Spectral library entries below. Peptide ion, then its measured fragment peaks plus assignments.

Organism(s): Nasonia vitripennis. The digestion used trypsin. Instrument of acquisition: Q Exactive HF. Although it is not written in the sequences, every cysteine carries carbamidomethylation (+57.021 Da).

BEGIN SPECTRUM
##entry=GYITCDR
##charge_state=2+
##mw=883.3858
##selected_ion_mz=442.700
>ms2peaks
* 70.066(31)
* 72.081(13)
* 74.061(5) Imm-T
* 84.045(6)
* 84.081(15)
* 86.097(100) Imm-L/I
* 88.040(2) Imm-D
* 101.071(8)
* 102.055(5)
* 106.050(5)
* 110.071(13)
* 112.088(2) Imm-R-17
* 120.080(14)
* 129.102(34)
* 130.086(9)
* 136.076(98) Imm-Y
* 143.118(5)
* 145.060(3)
* 147.112(12)
* 150.066(4)
* 157.133(5)
* 163.071(3)
* 166.060(2)
* 167.093(15)
* 173.129(6)
* 175.119(25) y1
* 178.061(13)
* 185.129(2)
* 185.165(6)
* 187.144(11) internal IT-28
* 193.097(96) a2
* 195.087(32)
* 204.135(2)
* 213.160(3)
* 215.139(7) internal IT
* 216.099(3)
* 221.092(33) b2
* 233.128(18)
* 261.123(6)
* 290.144(2) y2
* 301.187(2)
* 312.152(2)
* 316.165(3) b3-18
* 332.658(3) y5^2
* 334.175(2) b3
* 360.681(25)
* 363.187(8)
* 433.152(2) y3-17
* 434.195(2)
* 450.176(22) y3
* 461.289(2)
* 462.272(18)
* 517.248(8)
* 526.248(3)
* 534.197(2) y4-17
* 551.223(75) y4
* 553.221(2)
* 556.380(7)
* 623.301(22)
* 664.308(39) y5
* 690.360(7)
* 702.386(3)
* 720.358(2)
* 721.342(7)
END SPECTRUM
ID confidence: near certain

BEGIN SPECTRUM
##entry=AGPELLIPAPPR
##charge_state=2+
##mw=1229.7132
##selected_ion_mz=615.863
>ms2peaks
* 86.097(100) Imm-L/I
* 87.056(7)
* 101.071(18) a2
* 102.055(7) Imm-E
* 110.072(9)
* 120.081(39)
* 129.102(40)
* 130.087(9)
* 136.076(32)
* 147.113(18)
* 159.092(8)
* 171.113(27)
* 171.149(22)
* 173.129(9)
* 175.119(23) y1
* 185.165(9)
* 197.128(11)
* 199.145(8)
* 199.179(11)
* 201.123(8)
* 215.139(16)
* 219.149(21)
* 223.108(14)
* 226.118(7) b3
* 227.103(17)
* 227.174(8)
* 242.150(15)
* 243.132(9)
* 247.145(9)
* 249.160(8)
* 251.102(7)
* 276.133(8)
* 311.171(14)
* 329.181(10)
* 340.186(12) internal PEL
* 369.218(9) y3
* 374.238(7)
* 375.202(11)
* 440.255(8) y4
* 468.243(9) b5
* 483.788(10)
* 537.314(86) y5
* 553.333(7) a6
* 581.328(17) b6
* 630.358(13)
* 634.364(7)
* 650.398(24) y6
* 657.359(13)
* 687.407(8)
* 719.340(7)
* 743.440(16)
* 763.485(24) y7
* 784.354(8)
* 788.451(32)
* 815.418(11)
* 856.529(15)
* 876.576(8) y8
* 901.539(8)
* 949.469(8)
* 967.563(7)
* 979.492(7)
* 984.590(8)
* 988.575(9) y9-17
* 1116.618(7)
END SPECTRUM
ID confidence: near certain

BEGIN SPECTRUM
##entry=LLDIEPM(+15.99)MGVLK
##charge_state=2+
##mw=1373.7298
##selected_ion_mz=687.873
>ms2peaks
* 101.071(10)
* 102.055(12) Imm-E
* 110.071(22)
* 120.081(44)
* 129.066(4)
* 129.102(44) y1-18
* 130.086(12) y1-17
* 136.075(31)
* 143.118(7)
* 147.113(23) y1
* 157.097(10) internal GV
* 159.092(6)
* 169.133(7)
* 173.129(6)
* 175.119(17)
* 183.149(11)
* 185.092(11)
* 185.128(6)
* 187.143(4)
* 197.128(7)
* 199.180(100) a2
* 201.087(7)
* 201.123(33) internal LD-28
* 213.086(9)
* 215.138(18) internal IE-28
* 227.175(46) b2
* 228.135(4)
* 229.117(19) internal LD
* 231.096(4)
* 241.083(7)
* 243.133(14) internal IE
* 260.197(8) y2
* 266.150(7)
* 302.504(4)
* 326.170(6)
* 342.202(71) b3
* 358.161(10) internal DIE
* 396.211(7) y7^2
* 398.203(4)
* 416.284(4) y4
* 427.293(8)
* 471.242(10) internal LDIE
* 515.254(8)
* 532.224(4) internal PM(+15.99)MGV
* 547.324(9) y5
* 602.322(7)
* 678.822(10)
* 727.418(35) y7-64
* 728.409(10)
* 763.374(4)
* 764.373(8)
* 787.435(12)
* 791.414(74) y7
* 838.446(7)
* 856.455(12) y8-64
* 872.458(4)
* 902.445(9) y8-18
* 916.477(4)
* 920.458(26) y8
* 969.540(7) y9-64
* 1033.535(13) y9
* 1078.535(7)
* 1084.570(27) y10-64
* 1148.567(43) y10
END SPECTRUM
ID confidence: very likely

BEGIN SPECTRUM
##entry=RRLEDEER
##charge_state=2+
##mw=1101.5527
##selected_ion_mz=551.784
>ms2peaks
* 84.081(8)
* 86.097(4) Imm-L/I
* 110.071(8)
* 112.087(2) Imm-R-17
* 115.087(2)
* 129.102(11)
* 130.086(2)
* 147.113(4)
* 157.108(6) y1-18
* 173.092(1)
* 175.119(33) y1
* 215.078(2)
* 224.102(2)
* 240.134(3)
* 242.114(8)
* 260.124(3)
* 295.142(2)
* 304.161(24) y2
* 313.151(7)
* 329.156(2)
* 331.162(5)
* 433.204(17) y3
* 459.236(2)
* 464.235(4)
* 464.731(4) b7^2
* 465.747(5)
* 473.242(2)
* 473.735(16) y7^2
* 479.746(4)
* 488.748(5)
* 495.284(11)
* 513.745(2)
* 520.772(2)
* 521.765(14)
* 522.264(16)
* 530.773(22)
* 533.774(2)
* 534.267(11)
* 534.762(9)
* 538.241(7)
* 539.291(4)
* 542.777(55) precursor-18^2
* 543.272(100) precursor-17^2
* 548.231(5) y4
* 555.338(2) b4
* 566.304(4)
* 573.271(4)
* 653.334(6) b5-17
* 660.305(27)
* 670.364(18) b5
* 764.399(2)
* 773.389(16)
* 776.435(2)
* 782.382(2) b6-17
* 790.354(4) y6
* 799.403(4) b6
* 821.430(7)
* 844.425(4)
* 846.409(1)
* 911.425(1) b7-17
* 928.441(9) b7
* 946.461(2) y7
* 958.467(2)
* 976.491(2)
END SPECTRUM
ID confidence: near certain

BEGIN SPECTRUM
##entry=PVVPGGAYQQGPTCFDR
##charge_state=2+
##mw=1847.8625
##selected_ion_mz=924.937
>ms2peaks
* 129.102(13)
* 130.086(3)
* 136.075(4) Imm-Y
* 138.055(6)
* 147.112(6)
* 157.133(5)
* 169.133(37) a2
* 175.118(15) y1
* 185.128(6)
* 185.164(6)
* 197.128(94) b2
* 201.123(4)
* 204.086(6)
* 212.102(4) internal PGG
* 255.145(3)
* 283.139(11) internal QGP
* 296.196(27) b3
* 314.171(3)
* 355.161(3)
* 389.213(4)
* 394.173(3)
* 418.205(5)
* 446.203(7) internal PGGAY
* 574.258(5) internal PGGAYQ
* 589.328(3)
* 597.245(3) y4
* 634.344(5)
* 702.317(9)
* 703.338(3)
* 718.377(4)
* 768.344(3) y14-18^2
* 768.830(9) y14-17^2
* 777.341(100) y14^2
* 795.338(10) y6
* 826.876(20) y15^2
* 852.363(29) y7
* 879.972(3)
* 914.971(3)
* 915.469(5)
* 916.442(5)
* 932.499(3)
* 940.450(3)
* 941.434(4)
* 963.396(4) y8-17
* 980.424(13) y8
* 997.503(3) b10
* 1031.543(3)
* 1032.537(4)
* 1048.476(3)
* 1053.527(3)
* 1062.550(4)
* 1091.477(3)
* 1108.485(11) y9
* 1271.542(12) y10
* 1320.713(4)
* 1342.577(5) y11
* 1379.558(5)
* 1399.641(6)
* 1456.621(10) y13
* 1474.740(3)
* 1536.654(4) y14-17
* 1553.678(92) y14
* 1574.786(10)
* 1652.751(5) y15
END SPECTRUM
ID confidence: near certain